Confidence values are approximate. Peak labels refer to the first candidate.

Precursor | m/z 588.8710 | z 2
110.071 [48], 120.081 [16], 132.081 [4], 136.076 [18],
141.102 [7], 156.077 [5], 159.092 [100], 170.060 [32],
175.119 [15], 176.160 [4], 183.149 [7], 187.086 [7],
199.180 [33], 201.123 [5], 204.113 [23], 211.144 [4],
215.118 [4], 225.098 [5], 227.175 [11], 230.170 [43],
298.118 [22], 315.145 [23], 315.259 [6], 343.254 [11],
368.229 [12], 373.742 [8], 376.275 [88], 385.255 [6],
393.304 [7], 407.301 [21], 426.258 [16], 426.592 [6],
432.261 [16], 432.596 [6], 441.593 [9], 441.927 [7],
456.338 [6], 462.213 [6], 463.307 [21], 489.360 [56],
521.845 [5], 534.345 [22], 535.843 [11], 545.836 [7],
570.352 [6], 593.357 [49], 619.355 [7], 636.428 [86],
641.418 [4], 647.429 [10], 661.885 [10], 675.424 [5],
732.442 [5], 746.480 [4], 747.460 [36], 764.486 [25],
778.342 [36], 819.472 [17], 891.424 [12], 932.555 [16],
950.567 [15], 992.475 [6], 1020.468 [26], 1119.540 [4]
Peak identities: W immonium (159.092) | y(1) (376.275) | y(3) (636.428) | y(2) (489.360) | intact tag (230.170) | y(4)-17 (747.460) | a(2) (199.180) | y(4) (764.486) | int WQ (315.145) | F immonium (120.081) | y(5) (950.567) | b(2) (227.175) | int WQF (462.213) | y(4)-18 (746.480)
Leading candidate: IIWQFIK(tmt)
Reliability: confident
Elemental formula: C57[13C]4H94N11[15N]O11 | Calculated mass: 1175.7270 Da | Matched intensity: 46% | Bond coverage: 5 of 6 | Measured neutral mass: 1175.727 Da | Order taken from the database: none

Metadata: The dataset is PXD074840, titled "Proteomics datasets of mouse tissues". Taxon: Mus musculus. Sample conditions: strain: C57BL/6N; sex: male and female mixed in TMT set. The protease used was trypsin. Tandem mass spectra were obtained on Orbitrap Exploris 240 by means of HCD fragmentation.